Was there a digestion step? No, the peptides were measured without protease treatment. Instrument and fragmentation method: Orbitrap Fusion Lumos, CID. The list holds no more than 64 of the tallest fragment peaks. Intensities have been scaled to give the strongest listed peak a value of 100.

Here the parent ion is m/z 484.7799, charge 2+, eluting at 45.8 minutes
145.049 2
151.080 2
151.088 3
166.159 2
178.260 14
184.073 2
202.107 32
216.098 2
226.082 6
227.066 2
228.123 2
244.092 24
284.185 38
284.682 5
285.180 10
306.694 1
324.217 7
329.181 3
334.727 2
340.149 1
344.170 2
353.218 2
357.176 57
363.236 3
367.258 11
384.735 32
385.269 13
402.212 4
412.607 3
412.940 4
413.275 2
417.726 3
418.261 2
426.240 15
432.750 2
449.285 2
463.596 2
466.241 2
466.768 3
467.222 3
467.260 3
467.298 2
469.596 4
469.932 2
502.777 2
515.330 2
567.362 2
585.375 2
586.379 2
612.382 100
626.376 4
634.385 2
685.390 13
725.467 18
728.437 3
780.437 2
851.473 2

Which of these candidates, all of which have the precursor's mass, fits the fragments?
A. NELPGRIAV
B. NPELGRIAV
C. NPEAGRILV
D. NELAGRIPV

NELPGRIAV, choice A. Count the b and y ions that match: 10 for A, 4 for B, 2 for C and 8 for D.

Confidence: confident, 99%
Interpreted peaks: 216.098 is a2; 226.082 is b2-H2O; 227.066 is b2-NH3; 244.092 is b2; 306.694 is y6^2; 329.181 is a3; 340.149 is b3-NH3; 357.176 is b3; 363.236 is y7^2; 417.726 is b8-NH3^2; 426.240 is b8^2; 515.330 is y5; 612.382 is y6; 725.467 is y7; 780.437 is b7; 851.473 is b8